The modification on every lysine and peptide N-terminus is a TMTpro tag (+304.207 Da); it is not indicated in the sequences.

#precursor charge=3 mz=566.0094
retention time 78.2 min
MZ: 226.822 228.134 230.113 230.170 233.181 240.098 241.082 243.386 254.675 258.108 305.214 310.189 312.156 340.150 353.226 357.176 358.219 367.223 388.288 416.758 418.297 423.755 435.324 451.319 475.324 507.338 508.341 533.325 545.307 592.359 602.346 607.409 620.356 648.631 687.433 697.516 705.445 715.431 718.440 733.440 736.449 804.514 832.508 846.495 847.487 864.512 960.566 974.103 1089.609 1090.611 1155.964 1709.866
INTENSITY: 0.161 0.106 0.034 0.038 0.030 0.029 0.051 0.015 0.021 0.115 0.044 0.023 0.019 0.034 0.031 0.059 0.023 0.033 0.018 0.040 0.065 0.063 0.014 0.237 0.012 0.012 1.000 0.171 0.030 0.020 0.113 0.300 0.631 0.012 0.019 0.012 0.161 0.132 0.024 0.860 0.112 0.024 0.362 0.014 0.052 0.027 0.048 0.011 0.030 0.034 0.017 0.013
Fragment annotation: internal VQ 228.134; internal QE-CO 230.113; internal QE-H2O 240.098; y2^2 254.675; internal QE 258.108; cleaved tag 305.214; internal VQE 357.176; b1 418.297; y5-H2O^2 423.755; y1 451.319; y2 508.341; b2 533.325; a3 592.359; b3-H2O 602.346; y3 607.409; b3 620.356; a4 705.445; b4-H2O 715.431; y4-H2O 718.440; b4 733.440; y4 736.449; a5 804.514; b5 832.508; y5-H2O 846.495; y5-NH3 847.487; y5 864.512; b6 960.566; b7 1089.609; b7+i 1090.611
Sequence: LDSIVQEVGK (99%)
Chemical formula: C63[13C]14H132N14[15N]4O23; Calculated mass: 1695.0064 Da; Matched intensity: 88%; From protein: Penicillin-binding protein activator LpoB (Bd0220, Q6MR79); Residues: 173-182; Protein's organism: Bdellovibrio bacteriovorus

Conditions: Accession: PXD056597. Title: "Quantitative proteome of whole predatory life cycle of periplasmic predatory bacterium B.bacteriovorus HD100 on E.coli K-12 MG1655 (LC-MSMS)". Sample from Bdellovibrio bacteriovorus HD100. Recorded for this sample: strain: HD100 and K-12 MG1655; material: cell pellet; genotype: wild type; medium: Ca/HEPES buffer. Proteins were cut into peptides with trypsin. Instrument of acquisition: Orbitrap Fusion Lumos.